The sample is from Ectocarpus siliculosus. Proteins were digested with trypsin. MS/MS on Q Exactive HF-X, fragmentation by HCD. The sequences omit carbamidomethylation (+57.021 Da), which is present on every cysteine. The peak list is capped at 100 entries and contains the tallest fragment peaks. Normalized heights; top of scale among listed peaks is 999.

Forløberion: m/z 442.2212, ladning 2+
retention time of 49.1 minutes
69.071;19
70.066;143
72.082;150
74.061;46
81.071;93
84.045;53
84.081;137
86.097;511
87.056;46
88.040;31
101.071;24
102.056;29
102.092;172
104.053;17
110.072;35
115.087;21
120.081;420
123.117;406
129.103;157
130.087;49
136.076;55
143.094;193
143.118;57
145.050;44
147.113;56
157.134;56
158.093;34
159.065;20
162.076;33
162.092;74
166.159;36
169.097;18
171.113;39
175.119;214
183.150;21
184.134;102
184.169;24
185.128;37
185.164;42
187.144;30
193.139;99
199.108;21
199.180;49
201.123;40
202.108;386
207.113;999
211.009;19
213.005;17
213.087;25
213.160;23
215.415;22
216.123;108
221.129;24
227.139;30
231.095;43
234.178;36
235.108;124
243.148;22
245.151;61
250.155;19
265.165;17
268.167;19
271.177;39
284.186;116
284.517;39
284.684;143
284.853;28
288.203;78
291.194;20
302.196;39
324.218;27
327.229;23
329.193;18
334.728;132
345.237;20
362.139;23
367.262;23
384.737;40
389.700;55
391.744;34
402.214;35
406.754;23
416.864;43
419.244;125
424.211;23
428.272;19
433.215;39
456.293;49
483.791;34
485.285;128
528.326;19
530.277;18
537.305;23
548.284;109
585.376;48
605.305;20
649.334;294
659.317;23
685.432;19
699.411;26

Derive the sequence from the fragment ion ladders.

The precursor appears at m/z 442.2212 with charge 2+; its neutral mass is 882.428 Da.

Reading the y ions from the C-terminus, with water plus a proton (19.018) as the start:
y1 175.119: +156.101 = R
y2 288.203: +113.084 = L/I
y3 419.244: +131.041 = M
y4 548.284: +129.040 = E
y5 649.334: +101.050 = T
MH+ - last y ion: 234.10 = a gap, perhaps A + Y, or F + S, or H + P

Combined: <234.10>TEMLR. These steps give only the mass of each gap. Leu and Ile weigh the same, so both are written L.

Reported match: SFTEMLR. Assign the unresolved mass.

SF accounts for the 234.10 gap (calc. 234.100).
The peptide's calculated mass is 882.427 Da.

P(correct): 0.95
Annotated peaks: 74.061 = Imm-T, 84.045 = Imm-E-H2O, 86.097 = Imm-L/I, 102.056 = Imm-E, 104.053 = Imm-M, 120.081 = Imm-F, 158.093 = y1-NH3, 175.119 = y1, 207.113 = a2, 235.108 = b2, 271.177 = y2-NH3, 288.203 = y2, 362.139 = internal-TEM, 389.700 = y6-H2O++, 402.214 = y3-NH3, 419.244 = y3, 433.215 = p-H2O++, 530.277 = y4-H2O, 548.284 = y4, 649.334 = y5